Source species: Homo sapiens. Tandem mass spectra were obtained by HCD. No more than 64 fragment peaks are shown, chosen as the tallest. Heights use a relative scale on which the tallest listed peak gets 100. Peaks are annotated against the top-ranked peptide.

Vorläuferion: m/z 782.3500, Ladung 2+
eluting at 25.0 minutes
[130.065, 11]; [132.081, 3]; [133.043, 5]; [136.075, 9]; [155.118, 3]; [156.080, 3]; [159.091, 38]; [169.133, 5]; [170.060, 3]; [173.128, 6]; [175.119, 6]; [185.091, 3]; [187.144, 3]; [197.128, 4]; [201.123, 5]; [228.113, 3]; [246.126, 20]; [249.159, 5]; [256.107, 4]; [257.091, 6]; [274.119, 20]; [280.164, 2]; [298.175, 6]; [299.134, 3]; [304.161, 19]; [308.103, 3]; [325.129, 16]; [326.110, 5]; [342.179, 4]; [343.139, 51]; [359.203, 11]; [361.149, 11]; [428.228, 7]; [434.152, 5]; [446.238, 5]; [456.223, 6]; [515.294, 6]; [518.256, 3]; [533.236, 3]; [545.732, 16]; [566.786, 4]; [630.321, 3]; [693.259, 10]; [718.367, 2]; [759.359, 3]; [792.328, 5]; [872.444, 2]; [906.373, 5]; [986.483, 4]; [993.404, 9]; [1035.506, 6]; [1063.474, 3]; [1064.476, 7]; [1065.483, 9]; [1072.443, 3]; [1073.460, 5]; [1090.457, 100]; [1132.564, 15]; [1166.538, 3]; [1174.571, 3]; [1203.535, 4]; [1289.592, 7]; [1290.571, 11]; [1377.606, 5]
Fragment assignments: 175.119 y1 +R; 304.161 y2 +E; 693.259 y5 +C(+57.02)ND; 792.328 y6 +V; 906.373 y7 +N; 993.404 y8 +S; 1090.457 y9 +P; 545.732 y9++; 1203.535 y10 +L; 1290.571 y11 +S; 1377.606 y12 +S; 274.119 b2 +WS; 361.149 b3 +S; 1072.443 y9-H2O; 256.107 b2-H2O; 343.139 b3-H2O; 456.223 b4-H2O; 246.126 a2; 173.128 internal-SL-CO; 185.091 internal-PS; 201.123 internal-SL; 280.164 internal-SLP-H2O; 298.175 internal-SLP; 299.134 internal-PSN; 133.043 immonium C(cam); 159.091 immonium W
What it could be:
1. WSSLPSNVC(+57.02)NDER: almost certain
PTMs: carbamidomethylation on C9; Elemental formula: C64H98N20O24S; Share of listed intensity explained: 65%; Bond coverage: 10 of 12; Species: Homo sapiens; Order not fixed by the main ion series: C9-D11